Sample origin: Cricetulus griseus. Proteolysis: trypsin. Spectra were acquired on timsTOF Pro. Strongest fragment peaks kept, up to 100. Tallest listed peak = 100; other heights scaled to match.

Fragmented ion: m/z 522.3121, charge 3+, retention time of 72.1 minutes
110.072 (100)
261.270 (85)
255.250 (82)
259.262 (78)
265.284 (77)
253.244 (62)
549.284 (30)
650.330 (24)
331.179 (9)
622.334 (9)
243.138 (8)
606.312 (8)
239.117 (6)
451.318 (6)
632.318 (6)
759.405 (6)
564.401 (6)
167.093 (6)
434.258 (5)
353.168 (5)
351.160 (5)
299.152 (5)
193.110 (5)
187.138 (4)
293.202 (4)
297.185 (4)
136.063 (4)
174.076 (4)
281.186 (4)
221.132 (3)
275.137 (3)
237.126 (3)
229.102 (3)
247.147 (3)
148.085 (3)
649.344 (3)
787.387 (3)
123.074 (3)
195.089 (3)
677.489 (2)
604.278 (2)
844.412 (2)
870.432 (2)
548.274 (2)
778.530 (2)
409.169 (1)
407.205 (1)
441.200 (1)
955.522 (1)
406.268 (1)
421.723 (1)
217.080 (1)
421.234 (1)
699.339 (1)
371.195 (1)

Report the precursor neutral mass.
1563.914 Da, obtained as 3 × (m/z − 1.00728).

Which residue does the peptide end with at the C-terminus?
Lysine (K).

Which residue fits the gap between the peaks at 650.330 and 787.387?
With a residue mass of 137.059, histidine (H) matches the gap of 137.057.

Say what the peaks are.
451.318  y1 +K[+304.2071]
564.401  y2 +L
677.489  y3 +L
778.530  y4 +T
434.258  b1 +[+304.2071]-E
549.284  b2 +D
650.330  b3 +T
787.387  b4 +H
632.318  b3-H2O
870.432  b5-H2O
406.268  a1
622.334  a3
110.072  immonium H

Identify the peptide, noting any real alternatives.
1. [+304.2071]-EDTHTLLK[+304.2071] - confident

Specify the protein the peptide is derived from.
Eukaryotic translation elongation factor 1 epsilon-1 (EEF1E1, P70102), residues 89 to 96 (not unique: other genes encoding it, 3).